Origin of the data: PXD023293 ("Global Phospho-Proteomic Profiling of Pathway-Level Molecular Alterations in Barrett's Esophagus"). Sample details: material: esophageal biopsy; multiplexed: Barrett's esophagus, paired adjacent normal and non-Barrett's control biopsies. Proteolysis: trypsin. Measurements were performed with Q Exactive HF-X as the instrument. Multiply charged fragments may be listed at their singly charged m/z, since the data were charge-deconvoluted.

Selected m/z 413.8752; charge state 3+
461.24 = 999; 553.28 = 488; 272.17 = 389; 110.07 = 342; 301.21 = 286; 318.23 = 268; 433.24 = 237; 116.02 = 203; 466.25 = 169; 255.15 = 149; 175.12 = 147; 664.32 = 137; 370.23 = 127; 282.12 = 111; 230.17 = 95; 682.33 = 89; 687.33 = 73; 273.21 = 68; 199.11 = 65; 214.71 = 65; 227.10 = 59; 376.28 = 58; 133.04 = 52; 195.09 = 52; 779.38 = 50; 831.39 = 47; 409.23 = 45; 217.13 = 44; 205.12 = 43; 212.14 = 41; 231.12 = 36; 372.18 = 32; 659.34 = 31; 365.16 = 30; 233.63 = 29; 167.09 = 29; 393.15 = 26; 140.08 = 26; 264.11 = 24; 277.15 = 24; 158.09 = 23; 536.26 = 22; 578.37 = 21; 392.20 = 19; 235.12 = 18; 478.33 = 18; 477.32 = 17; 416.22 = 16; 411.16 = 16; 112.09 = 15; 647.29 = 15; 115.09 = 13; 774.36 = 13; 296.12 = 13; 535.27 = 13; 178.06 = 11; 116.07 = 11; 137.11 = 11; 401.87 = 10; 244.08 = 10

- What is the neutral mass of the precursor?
  Neutral mass = 3 × (m/z − 1.00728) = 1238.604 Da.

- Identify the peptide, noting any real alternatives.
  {"(+229.16)-AC(+57.02)PESGHPR": "99%"}

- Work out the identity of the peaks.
  imm(H) 110.07, imm(R-NH3) 112.09, imm(C(cam)) 133.04, y1-NH3 158.09, internal GH-CO 167.09, y1 175.12, internal GH 195.09, internal PE-CO 199.11, y3^2+ 205.12, internal PE 227.10, intact tag 230.17, y4^2+ 233.63, internal HP 235.12, y2-NH3 255.15, internal SGH-H2O 264.11, y2 272.17, a1 273.21, y5^2+ 277.15, internal SGH 282.12, b1 301.21, y3-NH3 392.20, y3 409.23, internal ESGH 411.16, a2 433.24, b2 461.24, y4 466.25, y5-H2O 535.27, y5-NH3 536.26, y5 553.28, a4 659.34, y6-H2O 664.32, y6 682.33, b4 687.33, b5 774.36, y7 779.38, b6 831.39

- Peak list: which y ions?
  y1, y2, y3, y4, y5, y6 and y7.

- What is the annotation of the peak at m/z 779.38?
  The identity of the m/z 779.38 peak is y7: the last 7 residues (PESGHPR), charge 1+.

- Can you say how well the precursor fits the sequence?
  Calculated m/z: 413.8749; error: +0.7 ppm.